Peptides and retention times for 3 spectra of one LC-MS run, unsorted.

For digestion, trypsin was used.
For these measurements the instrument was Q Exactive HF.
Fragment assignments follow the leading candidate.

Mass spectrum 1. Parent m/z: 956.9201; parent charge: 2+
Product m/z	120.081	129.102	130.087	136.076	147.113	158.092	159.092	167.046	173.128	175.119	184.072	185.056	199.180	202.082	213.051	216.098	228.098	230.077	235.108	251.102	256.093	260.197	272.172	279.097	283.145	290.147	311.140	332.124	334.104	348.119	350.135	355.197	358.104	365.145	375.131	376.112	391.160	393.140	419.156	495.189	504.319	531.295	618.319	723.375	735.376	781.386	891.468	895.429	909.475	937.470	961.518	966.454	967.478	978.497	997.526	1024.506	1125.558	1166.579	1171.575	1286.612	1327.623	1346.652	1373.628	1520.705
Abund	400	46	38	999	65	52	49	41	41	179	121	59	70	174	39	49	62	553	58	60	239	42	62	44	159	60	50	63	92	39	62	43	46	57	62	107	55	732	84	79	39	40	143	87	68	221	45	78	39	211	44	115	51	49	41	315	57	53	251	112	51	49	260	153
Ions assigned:
120.08 → F immonium
136.08 → Y immonium
158.09 → y1-NH3+
175.12 → y1+
202.08 → a2+
213.05 → b2-NH3+
216.10 → internal-SQ
230.08 → b2+
235.11 → internal-FS
251.10 → internal-YS
279.10 → internal-DY
283.15 → internal-YF-CO
290.15 → y2+
311.14 → internal-YF
332.12 → internal-FSD-H2O
350.14 → internal-FSD
365.15 → a3+
375.13 → b3-H2O+
376.11 → b3-NH3+
393.14 → b3+
531.30 → y4+
618.32 → y5+
781.39 → y6+
937.47 → y8+
1024.51 → y9+
1171.58 → y10+
1286.61 → y11+
1373.63 → y12+
1520.71 → y13+
Top hit: NDYFSDFSGVYSQIS(+27.99)R (90%)
Eluted at 89.0 min

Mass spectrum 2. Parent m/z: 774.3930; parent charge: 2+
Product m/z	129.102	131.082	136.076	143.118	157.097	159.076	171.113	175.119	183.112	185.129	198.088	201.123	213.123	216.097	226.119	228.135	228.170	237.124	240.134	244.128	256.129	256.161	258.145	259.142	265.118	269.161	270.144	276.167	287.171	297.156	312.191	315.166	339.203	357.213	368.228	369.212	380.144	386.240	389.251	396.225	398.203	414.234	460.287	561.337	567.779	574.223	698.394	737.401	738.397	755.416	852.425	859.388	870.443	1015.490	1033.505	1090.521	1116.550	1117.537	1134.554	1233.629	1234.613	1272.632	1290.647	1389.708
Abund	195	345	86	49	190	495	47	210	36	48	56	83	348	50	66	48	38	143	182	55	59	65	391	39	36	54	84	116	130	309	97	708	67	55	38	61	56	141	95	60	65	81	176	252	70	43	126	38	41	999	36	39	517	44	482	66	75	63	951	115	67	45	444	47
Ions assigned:
129.10 → internal-VG-CO
131.08 → a2+
136.08 → Y immonium
143.12 → internal-AV-CO
157.10 → internal-VG
159.08 → b2+
171.11 → internal-AV
175.12 → y1+
183.11 → internal-VT-H2O
185.13 → internal-AL
201.12 → internal-VT
228.14 → internal-AVG
237.12 → internal-TY-CO
240.13 → b3-H2O+
258.15 → b3+
259.14 → y2-NH3+
265.12 → internal-TY
276.17 → y2+
287.17 → a4+
297.16 → b4-H2O+
315.17 → b4+
357.21 → internal-VGVT
380.14 → internal-TYD
386.24 → a5+
389.25 → y3+
396.23 → b5-H2O+
414.23 → b5+
460.29 → y4+
561.34 → y5+
567.78 → y10++
698.39 → y6+
737.40 → y7-H2O+
755.42 → y7+
852.43 → y8-H2O+
870.44 → y8+
1015.49 → y9-H2O+
1033.51 → y9+
1116.55 → y10-H2O+
1117.54 → y10-NH3+
1134.55 → y10+
1233.63 → y11+
1272.63 → b13+
1290.65 → y12+
1389.71 → y13+
Top hit: SAVGVTYDGHTALTR (99%)
Eluted at 83.2 min

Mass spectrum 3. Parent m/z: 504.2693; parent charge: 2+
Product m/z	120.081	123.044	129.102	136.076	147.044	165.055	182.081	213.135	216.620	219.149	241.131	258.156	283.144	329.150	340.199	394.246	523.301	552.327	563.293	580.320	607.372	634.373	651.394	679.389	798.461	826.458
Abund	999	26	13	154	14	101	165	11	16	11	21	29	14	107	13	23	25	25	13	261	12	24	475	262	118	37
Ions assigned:
120.08 → F immonium
136.08 → Y immonium
182.08 → y1+
241.13 → b2-NH3+
258.16 → b2+
329.15 → y2+
340.20 → b7++
523.30 → b5+
552.33 → a6+
563.29 → b6-NH3+
580.32 → b6+
651.39 → a7+
679.39 → b7+
798.46 → a8+
826.46 → b8+
Top hit: RTPPAGVFY (99%)
Eluted at 85.8 min